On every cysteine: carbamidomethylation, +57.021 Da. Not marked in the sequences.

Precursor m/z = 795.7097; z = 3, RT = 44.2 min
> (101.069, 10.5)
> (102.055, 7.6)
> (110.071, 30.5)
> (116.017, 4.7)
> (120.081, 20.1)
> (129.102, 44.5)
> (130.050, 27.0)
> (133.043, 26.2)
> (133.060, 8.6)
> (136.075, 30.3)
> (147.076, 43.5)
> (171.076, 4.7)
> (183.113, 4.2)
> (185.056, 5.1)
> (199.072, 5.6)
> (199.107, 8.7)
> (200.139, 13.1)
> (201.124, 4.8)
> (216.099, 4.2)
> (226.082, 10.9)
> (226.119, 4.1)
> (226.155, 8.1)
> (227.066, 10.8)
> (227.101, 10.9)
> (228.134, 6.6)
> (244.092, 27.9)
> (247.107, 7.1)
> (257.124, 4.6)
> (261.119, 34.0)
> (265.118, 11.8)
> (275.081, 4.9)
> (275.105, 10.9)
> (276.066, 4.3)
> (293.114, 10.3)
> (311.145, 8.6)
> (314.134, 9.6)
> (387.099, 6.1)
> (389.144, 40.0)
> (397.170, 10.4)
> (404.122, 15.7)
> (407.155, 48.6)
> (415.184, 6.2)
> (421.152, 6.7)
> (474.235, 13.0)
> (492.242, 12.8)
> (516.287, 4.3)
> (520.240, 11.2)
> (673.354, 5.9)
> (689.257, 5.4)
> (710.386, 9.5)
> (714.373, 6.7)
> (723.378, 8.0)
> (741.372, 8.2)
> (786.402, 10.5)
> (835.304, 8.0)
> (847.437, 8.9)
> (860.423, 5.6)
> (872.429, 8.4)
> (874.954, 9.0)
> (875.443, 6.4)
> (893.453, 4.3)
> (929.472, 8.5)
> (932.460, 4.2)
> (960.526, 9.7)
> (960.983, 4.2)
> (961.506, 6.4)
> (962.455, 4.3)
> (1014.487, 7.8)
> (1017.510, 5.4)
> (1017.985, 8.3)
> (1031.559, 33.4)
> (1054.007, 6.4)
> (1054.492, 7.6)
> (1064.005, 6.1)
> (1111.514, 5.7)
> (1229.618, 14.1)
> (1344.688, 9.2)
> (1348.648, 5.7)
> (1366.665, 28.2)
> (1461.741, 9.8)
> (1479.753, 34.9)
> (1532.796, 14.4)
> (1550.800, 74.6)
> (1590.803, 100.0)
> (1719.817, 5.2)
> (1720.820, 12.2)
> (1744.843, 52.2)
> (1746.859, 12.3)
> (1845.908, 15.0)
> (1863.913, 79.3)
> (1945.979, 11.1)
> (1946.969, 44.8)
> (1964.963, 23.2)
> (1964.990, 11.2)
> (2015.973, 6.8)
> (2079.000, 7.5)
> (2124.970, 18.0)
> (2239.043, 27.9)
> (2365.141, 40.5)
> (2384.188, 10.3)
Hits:
* EYNIPKENIQHLAPTDTCNQ: 99%
PTMs: only the fixed ones; Calculated monoisotopic mass: 2384.1067 Da; Error: +0.3 ppm
Peak annotations:
101.07 Q immonium
102.06 a1+
110.07 H immonium
130.05 y1-NH3+
133.04 C(cam) immonium
136.08 Y immonium
147.08 y1+
199.11 internal PT
200.14 internal NI-CO
226.16 internal PK
228.13 internal NI
244.09 y2-NH3+
261.12 y2+
265.12 a2+
275.08 internal CN
275.11 b2-H2O+
293.11 b2+
314.13 internal PTD
389.14 b3-H2O+
404.12 y3-NH3+
407.16 b3+
415.18 internal PTDT
421.15 y3+
492.24 a4+
520.24 b4+
689.26 internal PTDTCN
710.39 internal PKENIQ
874.95 b15++
932.46 b16++
1054.01 b18-H2O++
1054.49 b18-NH3++
1111.51 b19-NH3++
1229.62 b10+
1348.65 b11-H2O+
1366.67 b11+
1461.74 b12-H2O+
1479.75 b12+
1532.80 b13-H2O+
1550.80 b13+
1845.91 b16-H2O+
1863.91 b16+
1946.97 b17-H2O+
1964.96 b17+
2124.97 b18+
2239.04 b19+

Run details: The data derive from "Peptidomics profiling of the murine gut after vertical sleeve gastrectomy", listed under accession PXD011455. Taxonomy: Mus musculus. Tissue homogenised in 6M guanidine HCl, proteins precipitated with 80% acetonitrile, HLB micro-elution SPE, reduction and alkylation; nano and normal flow LC-MS/MS on Ultimate 3000 with Q Exactive Plus, data-dependent acquisition, intact peptide search. Experimental condition: extract: 80% acetonitrile supernatant, HLB solid phase extraction, reduced and alkylated peptides. Which protease was used? None; the peptides were measured undigested.